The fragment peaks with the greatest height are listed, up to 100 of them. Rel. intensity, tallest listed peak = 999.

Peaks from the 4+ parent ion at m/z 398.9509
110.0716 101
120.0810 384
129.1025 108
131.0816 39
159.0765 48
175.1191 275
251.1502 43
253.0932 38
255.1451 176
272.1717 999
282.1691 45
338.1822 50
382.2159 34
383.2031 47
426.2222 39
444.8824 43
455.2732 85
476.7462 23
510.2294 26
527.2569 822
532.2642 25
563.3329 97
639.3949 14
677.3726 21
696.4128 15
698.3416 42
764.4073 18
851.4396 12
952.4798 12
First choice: FIHDQTSSNPKYR (confident, 99%)
Mods: none; Precursor error: +0.1 ppm; Explained intensity: 31%; Backbone bonds with an ion: 8 of 12; Protein match: Tricarboxylate transport protein, mitochondrial (Slc25a1, Q8JZU2); Residues: 150-162; Measured neutral mass: 1591.774 Da; Order not shown by the fragments: F1-I2, H3-Q5, P10-K11
Peak annotations: 120.0810 [imm. F], 175.1191 [y_1], 110.0716 [imm. H], 563.3329 [y_4], 338.1822 [y_2], 282.1691 [y_4++], 444.8824 [y_11+++], 426.2222 [y_7++], 532.2642 [y_9-NH3++], 476.7462 [y_8++], 677.3726 [y_5], 764.4073 [y_6], 851.4396 [y_7], 952.4798 [y_8]

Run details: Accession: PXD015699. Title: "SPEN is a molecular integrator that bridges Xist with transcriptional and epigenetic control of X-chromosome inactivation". The sample is from Mus musculus. Conditions of this sample: material: nuclear extract; extract: GFP-trap immunoprecipitate. enzyme=trypsin. Tandem mass spectra were obtained on Q Exactive HF-X by means of HCD fragmentation.